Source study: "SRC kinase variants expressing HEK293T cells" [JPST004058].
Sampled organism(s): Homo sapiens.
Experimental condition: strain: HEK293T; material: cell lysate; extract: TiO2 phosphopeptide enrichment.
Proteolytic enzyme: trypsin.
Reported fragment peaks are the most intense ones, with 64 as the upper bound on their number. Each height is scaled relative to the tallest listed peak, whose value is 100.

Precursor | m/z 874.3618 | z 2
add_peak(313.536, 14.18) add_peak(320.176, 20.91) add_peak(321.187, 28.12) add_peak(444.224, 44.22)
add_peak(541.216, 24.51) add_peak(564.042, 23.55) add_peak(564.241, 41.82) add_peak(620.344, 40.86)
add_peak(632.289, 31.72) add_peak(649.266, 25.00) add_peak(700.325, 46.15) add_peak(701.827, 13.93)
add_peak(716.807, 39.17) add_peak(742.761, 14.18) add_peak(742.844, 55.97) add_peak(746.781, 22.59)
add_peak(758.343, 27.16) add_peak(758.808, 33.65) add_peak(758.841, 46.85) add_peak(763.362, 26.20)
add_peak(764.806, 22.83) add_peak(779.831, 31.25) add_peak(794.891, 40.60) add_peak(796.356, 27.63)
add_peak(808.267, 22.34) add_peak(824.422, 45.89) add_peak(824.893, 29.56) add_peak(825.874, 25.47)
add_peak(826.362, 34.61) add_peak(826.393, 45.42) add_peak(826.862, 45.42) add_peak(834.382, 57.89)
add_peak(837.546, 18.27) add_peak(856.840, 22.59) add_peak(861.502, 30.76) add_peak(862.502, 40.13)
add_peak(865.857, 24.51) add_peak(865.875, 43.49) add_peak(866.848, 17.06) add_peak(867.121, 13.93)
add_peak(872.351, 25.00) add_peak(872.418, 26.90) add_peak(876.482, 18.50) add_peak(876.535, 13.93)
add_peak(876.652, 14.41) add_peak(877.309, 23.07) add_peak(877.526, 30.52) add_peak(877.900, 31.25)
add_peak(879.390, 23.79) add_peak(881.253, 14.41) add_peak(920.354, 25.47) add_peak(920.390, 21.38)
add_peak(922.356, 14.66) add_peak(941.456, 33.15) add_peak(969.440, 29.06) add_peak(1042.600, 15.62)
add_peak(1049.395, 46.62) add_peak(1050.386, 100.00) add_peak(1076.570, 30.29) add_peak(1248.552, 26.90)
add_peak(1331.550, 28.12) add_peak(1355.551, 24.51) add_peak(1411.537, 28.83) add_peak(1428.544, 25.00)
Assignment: YREDY(ph)IEPALY(ph)R, probability 0.90
PTMs: phosphorylation on Y5 and phosphorylation on Y11 | Mass error: +2.0 ppm | Bonds covered: 5 of 11 | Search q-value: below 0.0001 | From protein: Lysine-specific demethylase 4A (KDM4A, O75164) | Protein positions: 1049-1060 | Taxon: Homo sapiens | Observed mass: 1746.709 Da | Residues whose order the peaks leave open: Y1-R2, E3-D4, P8-R12
Fragment matches: 941.46 y7 | 1428.54 y10 +EDY(ph) | 320.18 b2 +YR | 564.24 b4 +ED | 920.35 b6 +Y(ph)I | 1049.40 b7 +E | 1411.54 y10-NH3 | 865.86 precursor-NH3++